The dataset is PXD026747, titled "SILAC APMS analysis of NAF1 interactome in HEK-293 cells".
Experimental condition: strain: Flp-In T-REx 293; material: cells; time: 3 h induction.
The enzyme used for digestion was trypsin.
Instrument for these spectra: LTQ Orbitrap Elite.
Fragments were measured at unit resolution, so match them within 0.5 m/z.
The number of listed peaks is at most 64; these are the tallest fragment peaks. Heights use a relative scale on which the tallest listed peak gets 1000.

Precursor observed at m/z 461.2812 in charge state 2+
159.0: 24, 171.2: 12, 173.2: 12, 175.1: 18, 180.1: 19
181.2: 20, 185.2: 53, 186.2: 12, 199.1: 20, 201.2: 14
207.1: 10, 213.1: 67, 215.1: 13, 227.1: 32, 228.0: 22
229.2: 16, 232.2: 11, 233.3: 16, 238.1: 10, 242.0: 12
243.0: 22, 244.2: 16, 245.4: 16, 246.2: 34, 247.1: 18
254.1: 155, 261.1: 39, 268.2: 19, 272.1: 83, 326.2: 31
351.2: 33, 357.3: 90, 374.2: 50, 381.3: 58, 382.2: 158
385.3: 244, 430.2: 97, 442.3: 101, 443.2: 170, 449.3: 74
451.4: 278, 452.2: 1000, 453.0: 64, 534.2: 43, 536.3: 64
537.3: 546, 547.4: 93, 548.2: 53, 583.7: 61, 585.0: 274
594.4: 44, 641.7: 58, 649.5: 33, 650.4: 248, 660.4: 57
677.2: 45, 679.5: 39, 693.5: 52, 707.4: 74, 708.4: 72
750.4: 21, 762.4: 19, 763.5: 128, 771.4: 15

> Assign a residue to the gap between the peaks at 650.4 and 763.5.
The difference is 113.1, which corresponds to leucine or isoleucine (L/I), residue mass 113.1.

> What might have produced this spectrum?
GTLLGESLK[Label:2H(4)]
Assignment confidence: near certain, 99%

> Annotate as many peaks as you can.
b2: 159.0
y2-H2O: 246.2
b3-H2O: 254.1
b3: 272.1
y3: 351.2
a4: 357.3
y7^2: 382.2
b4: 385.3
b5: 442.3
prec-H2O^2: 452.2
y5: 537.3
y6: 650.4
y7: 763.5

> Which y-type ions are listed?
y3, y5, y6 and y7.

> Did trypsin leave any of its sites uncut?
No missed cleavages.

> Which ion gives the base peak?
It is prec-H2O^2 at m/z 452.2: the whole peptide after loss of water.